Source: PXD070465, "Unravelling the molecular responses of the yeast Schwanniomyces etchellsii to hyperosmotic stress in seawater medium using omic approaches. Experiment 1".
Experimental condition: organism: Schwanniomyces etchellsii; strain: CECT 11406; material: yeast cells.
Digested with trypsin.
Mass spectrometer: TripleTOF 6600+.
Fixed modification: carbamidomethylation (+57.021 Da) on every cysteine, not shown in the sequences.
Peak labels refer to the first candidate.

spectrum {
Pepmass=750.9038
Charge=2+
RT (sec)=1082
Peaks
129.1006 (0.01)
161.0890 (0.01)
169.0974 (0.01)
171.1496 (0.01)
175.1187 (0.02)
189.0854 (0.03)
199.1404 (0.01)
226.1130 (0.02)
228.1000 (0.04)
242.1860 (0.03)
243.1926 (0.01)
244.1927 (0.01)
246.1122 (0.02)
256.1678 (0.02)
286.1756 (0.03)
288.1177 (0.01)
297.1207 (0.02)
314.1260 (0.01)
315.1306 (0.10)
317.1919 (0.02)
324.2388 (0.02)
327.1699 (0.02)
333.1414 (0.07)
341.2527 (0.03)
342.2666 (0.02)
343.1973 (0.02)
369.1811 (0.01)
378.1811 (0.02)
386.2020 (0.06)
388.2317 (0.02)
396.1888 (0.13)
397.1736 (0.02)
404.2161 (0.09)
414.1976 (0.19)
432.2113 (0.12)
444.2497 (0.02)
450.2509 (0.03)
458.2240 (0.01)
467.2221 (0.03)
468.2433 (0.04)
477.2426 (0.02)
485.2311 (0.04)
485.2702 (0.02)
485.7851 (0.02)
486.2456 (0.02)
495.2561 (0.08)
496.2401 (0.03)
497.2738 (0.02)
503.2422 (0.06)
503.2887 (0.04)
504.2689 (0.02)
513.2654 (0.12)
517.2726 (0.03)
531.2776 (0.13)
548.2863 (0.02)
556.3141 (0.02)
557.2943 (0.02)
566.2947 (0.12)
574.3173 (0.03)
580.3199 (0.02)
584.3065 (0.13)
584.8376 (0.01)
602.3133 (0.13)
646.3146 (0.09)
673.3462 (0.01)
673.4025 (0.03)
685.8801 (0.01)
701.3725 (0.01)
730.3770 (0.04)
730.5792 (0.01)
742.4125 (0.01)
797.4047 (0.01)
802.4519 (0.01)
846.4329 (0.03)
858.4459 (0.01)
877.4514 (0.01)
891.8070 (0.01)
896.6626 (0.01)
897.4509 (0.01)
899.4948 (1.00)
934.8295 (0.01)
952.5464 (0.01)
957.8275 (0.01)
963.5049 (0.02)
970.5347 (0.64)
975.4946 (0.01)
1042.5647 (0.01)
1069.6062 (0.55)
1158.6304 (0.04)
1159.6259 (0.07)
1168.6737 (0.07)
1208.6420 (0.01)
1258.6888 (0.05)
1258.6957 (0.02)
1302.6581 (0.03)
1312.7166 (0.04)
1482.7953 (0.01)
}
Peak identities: 161.0890 is a2, 169.0974 is int AP, 175.1187 is y1, 189.0854 is b2, 228.1000 is b3-H2O, 246.1122 is b3, 286.1756 is int SVV, 315.1306 is b4-H2O, 317.1919 is y3, 333.1414 is b4, 343.1973 is int GSVV, 388.2317 is y4, 404.2161 is a5, 414.1976 is b5-H2O, 432.2113 is b5, 450.2509 is y9 2+, 513.2654 is b6-H2O, 531.2776 is b6, 574.3173 is a7, 584.3065 is b7-H2O, 584.8376 is y12 2+, 602.3133 is b7, 673.4025 is y7, 802.4519 is y8, 899.4948 is y9, 970.5347 is y10, 1069.6062 is y11, 1168.6737 is y12, 1312.7166 is y14
Ranked matches:
* STGSVVAPESVVAAAR, probability 99%
Mods: none
Molecular formula: C63H109N19O23
Error: -0.9 ppm
Matched intensity: 68%
Backbone bonds with an ion: 11 of 15
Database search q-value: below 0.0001
Precursor neutral mass: 1499.793 Da
Stretches of unproven order: S1-T2, S10-V12